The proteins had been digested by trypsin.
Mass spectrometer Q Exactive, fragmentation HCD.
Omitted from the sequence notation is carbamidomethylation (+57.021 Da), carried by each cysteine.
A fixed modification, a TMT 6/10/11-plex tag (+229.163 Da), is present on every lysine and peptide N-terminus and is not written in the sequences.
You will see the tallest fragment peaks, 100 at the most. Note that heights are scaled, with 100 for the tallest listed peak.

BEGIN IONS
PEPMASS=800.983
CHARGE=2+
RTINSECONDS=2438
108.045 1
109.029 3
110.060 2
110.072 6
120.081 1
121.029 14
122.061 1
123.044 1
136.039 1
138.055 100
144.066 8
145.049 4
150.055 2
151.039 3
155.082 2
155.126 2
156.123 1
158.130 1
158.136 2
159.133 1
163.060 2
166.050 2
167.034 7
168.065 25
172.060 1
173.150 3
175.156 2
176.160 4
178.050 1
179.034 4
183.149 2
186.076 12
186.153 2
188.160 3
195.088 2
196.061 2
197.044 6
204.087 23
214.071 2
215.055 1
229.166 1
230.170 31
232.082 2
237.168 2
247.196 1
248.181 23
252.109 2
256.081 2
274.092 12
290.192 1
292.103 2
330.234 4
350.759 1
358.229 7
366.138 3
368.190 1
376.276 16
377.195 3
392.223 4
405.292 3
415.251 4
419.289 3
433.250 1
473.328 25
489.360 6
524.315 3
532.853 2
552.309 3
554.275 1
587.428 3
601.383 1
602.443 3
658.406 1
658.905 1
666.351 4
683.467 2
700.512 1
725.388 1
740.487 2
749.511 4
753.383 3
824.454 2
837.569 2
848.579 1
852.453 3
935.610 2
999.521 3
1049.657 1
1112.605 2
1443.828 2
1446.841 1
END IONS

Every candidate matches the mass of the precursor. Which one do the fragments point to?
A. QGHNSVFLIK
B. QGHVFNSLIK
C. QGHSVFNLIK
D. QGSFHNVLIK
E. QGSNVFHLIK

Answer: A (QGHNSVFLIK).

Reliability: 0.99
Labelled peaks: [(110.072, "H immonium"), (120.081, "F immonium"), (230.170, "intact tag"), (330.234, "a1"), (358.229, "b1"), (368.190, "b5-H2O^2"), (376.276, "y1"), (377.195, "b5^2"), (415.251, "b2"), (489.360, "y2"), (524.315, "a3"), (552.309, "b3"), (602.443, "y3"), (666.351, "b4"), (725.388, "a5"), (749.511, "y4"), (753.383, "b5"), (824.454, "a6"), (848.579, "y5"), (852.453, "b6"), (935.610, "y6"), (999.521, "b7"), (1049.657, "y7"), (1112.605, "b8")]